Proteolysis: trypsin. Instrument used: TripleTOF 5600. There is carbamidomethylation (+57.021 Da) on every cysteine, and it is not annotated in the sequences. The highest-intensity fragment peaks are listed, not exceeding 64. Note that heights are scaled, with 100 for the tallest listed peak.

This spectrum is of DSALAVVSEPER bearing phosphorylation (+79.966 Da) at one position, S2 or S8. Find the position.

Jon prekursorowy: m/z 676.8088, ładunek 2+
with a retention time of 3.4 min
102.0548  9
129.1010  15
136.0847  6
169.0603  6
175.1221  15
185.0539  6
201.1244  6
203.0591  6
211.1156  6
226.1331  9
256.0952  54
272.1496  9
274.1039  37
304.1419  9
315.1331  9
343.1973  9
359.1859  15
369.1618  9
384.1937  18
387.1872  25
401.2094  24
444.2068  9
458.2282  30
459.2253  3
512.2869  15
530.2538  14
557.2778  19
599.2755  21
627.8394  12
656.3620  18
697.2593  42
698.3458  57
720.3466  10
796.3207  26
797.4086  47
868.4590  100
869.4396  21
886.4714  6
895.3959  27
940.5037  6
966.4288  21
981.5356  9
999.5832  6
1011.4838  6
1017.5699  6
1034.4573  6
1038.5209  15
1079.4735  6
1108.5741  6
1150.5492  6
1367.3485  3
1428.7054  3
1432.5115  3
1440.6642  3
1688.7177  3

The ion evidence from b3 at 274.1039, b5 at 458.2282 and y5 at 697.2593 matches a modified S8 and not a modification on S2. The modification is assigned to S8: DSALAVVS[+79.9663]EPER.

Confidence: confident, 99%
Fragment assignments: E immonium at 102.05; y1 at 175.12; b2-H2O at 185.05; b3-H2O at 256.10; b3 at 274.10; int. SALA at 343.20; y3-NH3 at 384.19; b4 at 387.19; y3 at 401.21; b5 at 458.23; y4 at 530.25; y5-H3PO4 at 599.28; b7 at 656.36; y5 at 697.26; y6-H3PO4 at 698.35; y6 at 796.32; y7-H3PO4 at 797.41; y8-H3PO4 at 868.46; y7 at 895.40; y8 at 966.43; y9-H3PO4 at 981.54; y10 at 1150.55